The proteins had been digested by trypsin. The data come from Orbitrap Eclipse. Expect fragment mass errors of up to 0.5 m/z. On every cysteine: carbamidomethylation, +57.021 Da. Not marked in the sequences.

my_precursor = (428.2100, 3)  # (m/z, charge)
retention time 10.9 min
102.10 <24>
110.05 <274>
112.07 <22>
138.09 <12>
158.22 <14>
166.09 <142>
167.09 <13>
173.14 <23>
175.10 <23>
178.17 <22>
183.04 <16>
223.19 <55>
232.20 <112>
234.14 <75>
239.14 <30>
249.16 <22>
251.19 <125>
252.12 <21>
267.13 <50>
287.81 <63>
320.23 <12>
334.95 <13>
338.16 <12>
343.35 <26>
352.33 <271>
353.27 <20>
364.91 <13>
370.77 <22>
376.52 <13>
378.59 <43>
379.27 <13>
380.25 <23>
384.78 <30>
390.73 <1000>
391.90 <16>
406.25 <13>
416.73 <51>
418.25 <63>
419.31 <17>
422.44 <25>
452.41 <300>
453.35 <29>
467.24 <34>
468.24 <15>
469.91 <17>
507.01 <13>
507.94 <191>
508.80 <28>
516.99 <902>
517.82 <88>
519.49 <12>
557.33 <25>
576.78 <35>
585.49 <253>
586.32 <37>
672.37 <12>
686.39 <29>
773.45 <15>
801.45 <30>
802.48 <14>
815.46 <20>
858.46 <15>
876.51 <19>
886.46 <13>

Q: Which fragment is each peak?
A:
110.05 → immonium H
175.10 → y1
223.19 → a2
232.20 → y2
251.19 → b2
287.81 → y5^2+
352.33 → y6^2+ or a3
380.25 → b3
390.73 → y10^3+
416.73 → y7^2+
418.25 → y4
419.31 → y4 iso1
422.44 → p-H2O^3+
452.41 → y8^2+
507.94 → y9-H2O^2+
516.99 → y9^2+
557.33 → y5-NH3
585.49 → y10^2+
686.39 → y6-NH3

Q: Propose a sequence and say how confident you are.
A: IHEAEERGEGR - 99%

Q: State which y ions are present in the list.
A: y1, y2, y4, y5, y7, y8, y9 and y10.

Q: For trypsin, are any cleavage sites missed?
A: 1 left uncut: after R7.

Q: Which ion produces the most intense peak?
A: Assignment for m/z 390.73: y10^3+, i.e. the last 10 residues (HEAEERGEGR), charge 3+.